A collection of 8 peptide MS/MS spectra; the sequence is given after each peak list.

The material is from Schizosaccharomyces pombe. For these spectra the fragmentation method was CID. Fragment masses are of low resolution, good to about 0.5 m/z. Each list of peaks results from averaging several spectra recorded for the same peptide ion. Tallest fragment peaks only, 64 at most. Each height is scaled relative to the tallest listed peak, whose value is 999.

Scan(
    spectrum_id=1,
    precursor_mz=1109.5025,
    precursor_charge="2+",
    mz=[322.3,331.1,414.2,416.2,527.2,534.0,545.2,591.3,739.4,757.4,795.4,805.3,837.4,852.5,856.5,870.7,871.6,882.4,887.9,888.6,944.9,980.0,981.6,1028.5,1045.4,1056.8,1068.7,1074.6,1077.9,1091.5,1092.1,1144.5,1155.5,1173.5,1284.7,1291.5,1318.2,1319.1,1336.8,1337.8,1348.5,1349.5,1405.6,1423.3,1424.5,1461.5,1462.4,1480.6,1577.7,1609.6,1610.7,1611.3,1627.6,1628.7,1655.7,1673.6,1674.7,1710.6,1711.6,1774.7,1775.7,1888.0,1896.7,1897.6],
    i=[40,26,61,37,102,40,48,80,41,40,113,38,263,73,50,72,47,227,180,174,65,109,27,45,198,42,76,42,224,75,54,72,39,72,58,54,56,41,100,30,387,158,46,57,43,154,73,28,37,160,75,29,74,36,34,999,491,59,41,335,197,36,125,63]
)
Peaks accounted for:
y_2 +FR 322.3
y_5 +GPD 591.3
y_7 +GM[Oxidation] 795.4
y_8 +S 882.4
y_9 +Y 1045.4
y_10 +V 1144.5
y_11 +M[Oxidation] 1291.5
y_12 +G 1348.5
y_13 +I 1461.5
y_15 +PD 1673.6
y_15^2 837.4
y_16 +T 1774.7
y_16^2 887.9
y_17 +I 1888.0
y_18^2 +A 980.0
b_3 +VC[Carbamidomethyl]A 331.1
b_5 +IT 545.2
b_7 +PD 757.4
b_10 +IGM[Oxidation] 1074.6
b_11 +V 1173.5
b_12 +Y 1336.8
b_14 +SG 1480.6
b_15 +M[Oxidation] 1627.6
b_18 +GPD 1896.7
y_9-17 1028.5
y_15-18 1655.7
b_5-18 527.2
b_7-18 739.4
b_8-18 852.5
b_11-18 1155.5
b_13-18 1405.6
b_15-18 1609.6
a_4 416.2
b_12 isotope 1337.8
y_12 isotope 1349.5
y_13 isotope 1462.4
b_15-18 isotope 1610.7
b_15 isotope 1628.7
y_15 isotope 1674.7
y_16 isotope 1775.7
b_18 isotope 1897.6
Proposed sequence: VC[Carbamidomethyl]AITPDIGM[Oxidation]VYSGM[Oxidation]GPDFR
Certainty: 99%
Monoisotopic mass: 2216.9904 Da | Bond coverage: 14 of 19

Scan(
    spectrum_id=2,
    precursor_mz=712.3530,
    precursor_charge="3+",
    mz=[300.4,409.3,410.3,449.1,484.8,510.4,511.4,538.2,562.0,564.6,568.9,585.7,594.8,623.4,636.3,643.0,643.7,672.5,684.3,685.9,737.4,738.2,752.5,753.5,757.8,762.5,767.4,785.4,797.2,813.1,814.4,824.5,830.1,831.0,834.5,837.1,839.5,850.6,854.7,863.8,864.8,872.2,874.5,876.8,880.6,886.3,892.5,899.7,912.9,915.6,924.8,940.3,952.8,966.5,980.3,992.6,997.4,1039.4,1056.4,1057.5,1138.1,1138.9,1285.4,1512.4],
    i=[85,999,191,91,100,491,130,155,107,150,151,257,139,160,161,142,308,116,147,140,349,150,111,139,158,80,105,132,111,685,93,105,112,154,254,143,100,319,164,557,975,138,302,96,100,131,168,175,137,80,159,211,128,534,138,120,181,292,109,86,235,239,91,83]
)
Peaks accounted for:
y_3 +SFR 409.3
y_4 +T 510.4
y_5 +I 623.4
y_6 +N 737.4
y_7 +L 850.6
y_8 +F 997.4
y_16^2 912.9
b_8 940.3
b_9 +V 1039.4
b_11 +VF 1285.4
b_11^2 643.7
b_14^2 +LNI 813.1
b_15^2 +T 863.8
y_3 isotope 410.3
y_4 isotope 511.4
Proposed sequence: YFQEGADEVVFLNITSFR
Certainty: 99%
Monoisotopic mass: 2134.0371 Da | Bond coverage: 9 of 17

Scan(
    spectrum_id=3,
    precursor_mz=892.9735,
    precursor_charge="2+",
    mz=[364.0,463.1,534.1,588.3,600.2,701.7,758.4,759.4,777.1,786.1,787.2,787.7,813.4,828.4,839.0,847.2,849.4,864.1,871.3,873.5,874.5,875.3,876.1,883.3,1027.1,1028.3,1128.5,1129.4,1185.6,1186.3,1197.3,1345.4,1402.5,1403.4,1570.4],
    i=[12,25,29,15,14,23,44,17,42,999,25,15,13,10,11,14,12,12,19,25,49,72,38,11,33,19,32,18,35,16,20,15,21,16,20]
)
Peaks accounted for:
y_8 758.4
y_11 +PC[Carbamidomethyl]I 1128.5
y_12 +G 1185.6
y_14 +GC[Carbamidomethyl] 1402.5
y_14^2 701.7
y_16^2 +PA 786.1
b_10 1027.1
y_8 isotope 759.4
y_11 isotope 1129.4
y_14 isotope 1403.4
Proposed sequence: TLPAGC[Carbamidomethyl]GPC[Carbamidomethyl]IGLGTGLLK
Certainty: 99%
Monoisotopic mass: 1783.9325 Da | Bond coverage: 5 of 17

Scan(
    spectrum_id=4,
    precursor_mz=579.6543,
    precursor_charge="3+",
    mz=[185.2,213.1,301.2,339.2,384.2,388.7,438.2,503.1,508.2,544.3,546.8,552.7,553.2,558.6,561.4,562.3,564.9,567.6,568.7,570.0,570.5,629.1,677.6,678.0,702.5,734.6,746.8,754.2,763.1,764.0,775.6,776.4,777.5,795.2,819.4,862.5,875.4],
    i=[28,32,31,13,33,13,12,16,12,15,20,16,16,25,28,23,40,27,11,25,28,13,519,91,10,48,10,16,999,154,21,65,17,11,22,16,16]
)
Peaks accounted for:
y_6 776.4
y_12^2 677.6
y_13^2 +N 734.6
y_14^2 +G 763.1
y_15^2 +I 819.4
b_2 +VI 213.1
b_4 +GN 384.2
a_2 185.2
y_6 isotope 777.5
Proposed sequence: VIGNPPNVAVPTHFFK
Certainty: 90%
Monoisotopic mass: 1735.9410 Da | Bond coverage: 5 of 15

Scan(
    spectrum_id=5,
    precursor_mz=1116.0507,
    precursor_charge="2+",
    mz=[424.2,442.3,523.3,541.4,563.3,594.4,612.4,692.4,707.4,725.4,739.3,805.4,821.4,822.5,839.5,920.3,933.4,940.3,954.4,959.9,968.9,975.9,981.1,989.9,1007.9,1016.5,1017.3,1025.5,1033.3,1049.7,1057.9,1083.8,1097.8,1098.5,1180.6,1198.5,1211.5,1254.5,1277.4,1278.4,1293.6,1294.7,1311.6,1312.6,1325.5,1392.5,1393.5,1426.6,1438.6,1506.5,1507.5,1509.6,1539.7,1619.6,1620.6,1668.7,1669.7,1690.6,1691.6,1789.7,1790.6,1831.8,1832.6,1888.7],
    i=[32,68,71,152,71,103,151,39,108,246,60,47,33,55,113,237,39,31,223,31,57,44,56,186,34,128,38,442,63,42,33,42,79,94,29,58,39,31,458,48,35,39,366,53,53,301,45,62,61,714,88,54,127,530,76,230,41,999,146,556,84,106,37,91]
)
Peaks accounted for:
y_6 805.4
y_7 +D 920.3
y_8 +I 1033.3
y_10 +PF 1277.4
y_11 +D 1392.5
y_12 +N 1506.5
y_13 +I 1619.6
y_14 +A 1690.6
y_15 +V 1789.7
y_16 +V 1888.7
b_4 442.3
b_5 +V 541.4
b_6 +A 612.4
b_7 +I 725.4
b_8 +N 839.5
b_9 +D 954.4
b_11 +PF 1198.5
b_12 +I 1311.6
b_13 +D 1426.6
b_14 +L 1539.7
b_15 +E 1668.7
b_16 +Y 1831.8
b_4-18 424.2
b_5-18 523.3
b_7-18 707.4
b_8-18 821.4
b_11-18 1180.6
b_12-18 1293.6
b_12-17 1294.7
y_10 isotope 1278.4
b_12 isotope 1312.6
y_11 isotope 1393.5
y_12 isotope 1507.5
y_13 isotope 1620.6
b_15 isotope 1669.7
y_14 isotope 1691.6
y_15 isotope 1790.6
Proposed sequence: TIQVVAINDPFIDLEYM[Oxidation]AY
Certainty: 99%
Monoisotopic mass: 2230.0868 Da | Bond coverage: 13 of 18

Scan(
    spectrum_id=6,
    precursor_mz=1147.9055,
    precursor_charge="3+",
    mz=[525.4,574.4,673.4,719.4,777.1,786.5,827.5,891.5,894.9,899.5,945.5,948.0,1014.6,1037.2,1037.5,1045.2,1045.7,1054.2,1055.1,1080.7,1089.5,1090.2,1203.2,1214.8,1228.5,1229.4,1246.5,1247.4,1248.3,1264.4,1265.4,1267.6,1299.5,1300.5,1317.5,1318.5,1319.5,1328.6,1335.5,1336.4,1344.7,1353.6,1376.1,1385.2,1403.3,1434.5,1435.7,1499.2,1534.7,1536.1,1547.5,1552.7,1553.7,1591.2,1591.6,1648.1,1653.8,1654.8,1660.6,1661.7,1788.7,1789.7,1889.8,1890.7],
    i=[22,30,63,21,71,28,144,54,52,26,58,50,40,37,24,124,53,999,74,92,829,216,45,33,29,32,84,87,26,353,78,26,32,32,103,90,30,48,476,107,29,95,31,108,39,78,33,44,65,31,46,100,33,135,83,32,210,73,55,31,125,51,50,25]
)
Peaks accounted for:
y_6 673.4
y_7 +I 786.5
y_8 +L 899.5
y_9 +D 1014.6
y_14 1552.7
y_15 +T 1653.8
y_15^2 827.5
y_16^2 +Q 891.5
y_17^2 +L 948.0
y_19^2 +PD 1054.2
y_20^2 +A 1089.5
y_23^2 +GGI 1203.2
y_24^2 +E 1267.6
y_26^2 +GD 1353.6
y_27^2 +V 1403.3
b_11 1037.2
b_14 +GGI 1264.4
b_15 +A 1335.5
b_17 +PD 1547.5
b_18 +L 1660.6
b_19 +Q 1788.7
b_19^2 894.9
b_20 +T 1889.8
b_20^2 945.5
b_27^2 1328.6
b_28^2 +I 1385.2
b_30^2 +VE 1499.2
b_32^2 +AI 1591.2
y_19-18^2 1045.2
y_20-18^2 1080.7
y_26-18^2 1344.7
b_14-18 1246.5
b_14-17 1247.4
b_15-18 1317.5
b_28-18^2 1376.1
b_14-17 isotope 1248.3
b_14 isotope 1265.4
b_15 isotope 1336.4
y_14 isotope 1553.7
y_15 isotope 1654.8
b_18 isotope 1661.7
b_19 isotope 1789.7
b_20 isotope 1890.7
Proposed sequence: YGSSAGNVGDEGGIAPDLQTPQEALDLIVEAINK
Certainty: 90%
Monoisotopic mass: 3440.6947 Da | Bond coverage: 16 of 33

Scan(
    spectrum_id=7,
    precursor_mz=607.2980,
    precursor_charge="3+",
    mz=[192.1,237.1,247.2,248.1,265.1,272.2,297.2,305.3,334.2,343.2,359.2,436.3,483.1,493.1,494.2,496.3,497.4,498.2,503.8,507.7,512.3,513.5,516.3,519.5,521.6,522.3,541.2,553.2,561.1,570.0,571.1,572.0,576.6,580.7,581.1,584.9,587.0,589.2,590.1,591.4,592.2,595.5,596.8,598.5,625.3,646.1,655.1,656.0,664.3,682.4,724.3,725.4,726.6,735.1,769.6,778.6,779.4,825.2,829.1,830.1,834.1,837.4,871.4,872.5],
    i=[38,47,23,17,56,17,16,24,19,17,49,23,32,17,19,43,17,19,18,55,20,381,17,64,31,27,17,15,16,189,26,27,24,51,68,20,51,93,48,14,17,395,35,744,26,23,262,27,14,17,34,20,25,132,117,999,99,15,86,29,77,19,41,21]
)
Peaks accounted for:
y_3 +SPR 359.2
y_4 +H 496.3
y_5^2 +I 305.3
y_6 +D 724.3
y_7 +F 871.4
y_10^2 +PGL 570.0
y_11^2 +G 598.5
y_12^2 +I 655.1
y_13^2 +C[Carbamidomethyl] 735.1
y_14^2 +S 778.6
y_15^2 +T 829.1
b_2 +YT 265.1
b_5 +SC[Carbamidomethyl]I 625.3
y_11-18^2 589.2
y_14-18^2 769.6
b_2-18 247.2
a_2 237.1
y_4 isotope 497.4
y_6 isotope 725.4
y_7 isotope 872.5
Proposed sequence: YTSC[Carbamidomethyl]IGPGLFDIHSPR
Certainty: 99%
Monoisotopic mass: 1818.8723 Da | Bond coverage: 11 of 15

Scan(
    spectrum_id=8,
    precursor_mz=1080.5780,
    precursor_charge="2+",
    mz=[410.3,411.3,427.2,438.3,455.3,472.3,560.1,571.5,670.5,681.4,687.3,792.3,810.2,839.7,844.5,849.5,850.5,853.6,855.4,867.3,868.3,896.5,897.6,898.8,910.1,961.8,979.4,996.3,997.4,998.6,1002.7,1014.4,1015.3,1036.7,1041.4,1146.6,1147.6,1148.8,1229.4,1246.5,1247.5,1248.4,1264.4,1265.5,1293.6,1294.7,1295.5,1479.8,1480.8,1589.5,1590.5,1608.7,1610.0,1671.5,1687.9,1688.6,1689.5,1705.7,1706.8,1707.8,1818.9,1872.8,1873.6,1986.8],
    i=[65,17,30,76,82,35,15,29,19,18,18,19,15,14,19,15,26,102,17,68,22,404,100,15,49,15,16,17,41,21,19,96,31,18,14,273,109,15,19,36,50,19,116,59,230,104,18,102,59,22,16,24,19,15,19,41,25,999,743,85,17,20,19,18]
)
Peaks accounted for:
y_4 472.3
y_5 +V 571.5
y_8 +PEV 896.5
y_10 +SY 1146.6
y_11 +F 1293.6
y_12 +W 1479.8
y_13 +E 1608.7
y_14 +P 1705.7
y_14^2 853.6
y_15^2 +I 910.1
b_5 455.3
b_8 +PEW 867.3
b_9 +F 1014.4
b_11 +SY 1264.4
b_14 +PEV 1589.5
b_15 +V 1688.6
b_17 +AI 1872.8
b_5-17 438.3
b_8-17 850.5
b_9-17 997.4
b_11-18 1246.5
b_11-17 1247.5
a_5 427.2
b_8 isotope 868.3
y_8 isotope 897.6
b_9-17 isotope 998.6
b_9 isotope 1015.3
y_10 isotope 1147.6
b_11-17 isotope 1248.4
b_11 isotope 1265.5
y_11 isotope 1294.7
y_12 isotope 1480.8
b_14 isotope 1590.5
b_15 isotope 1689.5
y_14 isotope 1706.8
Proposed sequence: VGANIPEWFSYPEVVAILR
Certainty: 99%
Monoisotopic mass: 2159.1415 Da | Bond coverage: 10 of 18